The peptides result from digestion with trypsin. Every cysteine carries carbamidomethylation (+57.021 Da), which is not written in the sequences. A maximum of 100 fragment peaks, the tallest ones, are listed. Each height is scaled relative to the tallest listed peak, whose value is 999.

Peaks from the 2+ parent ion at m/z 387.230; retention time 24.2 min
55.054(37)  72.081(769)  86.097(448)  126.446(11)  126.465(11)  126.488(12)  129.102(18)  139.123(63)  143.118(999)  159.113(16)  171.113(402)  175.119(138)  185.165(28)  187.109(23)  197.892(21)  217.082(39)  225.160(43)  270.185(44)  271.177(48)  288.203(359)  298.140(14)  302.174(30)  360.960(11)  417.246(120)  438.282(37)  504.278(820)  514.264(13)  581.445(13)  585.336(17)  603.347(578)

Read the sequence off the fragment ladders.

With m/z 387.230 and charge 2+, the precursor has a neutral mass of 772.445 Da.

y series | from C-terminus | start H2O + H+ (19.018):
y1 175.119: +156.101 = R
y2 288.203: +113.084 = L/I
y3 417.246: +129.043 = E
y4 504.278: +87.032 = S
y5 603.347: +99.069 = V
Taking the last y ion from MH+ leaves 170.11 = possibly A + V, or G + L/I

b ladder (N-terminus first), start = proton (1.007):
b2 171.113: +170.106 = possibly A + V, or G + L/I
b3 270.185: +99.072 = V

Result: (170.106 Da)VSELR, incomplete where a mass is shown. L is written for L/I.

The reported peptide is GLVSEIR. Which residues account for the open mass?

Gap 170.106 -> GL (170.106)
Whole peptide: calculated 772.444 Da, measured 772.445.

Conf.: 0.99
Interpreted peaks:
72.081  immonium V
86.097  immonium L/I
143.118  a2
159.113  internal VS-CO
171.113  b2
175.119  y1
187.109  internal VS
217.082  internal SE
270.185  b3
271.177  y2-NH3
288.203  y2
302.174  y5++
417.246  y3
504.278  y4
585.336  y5-H2O
603.347  y5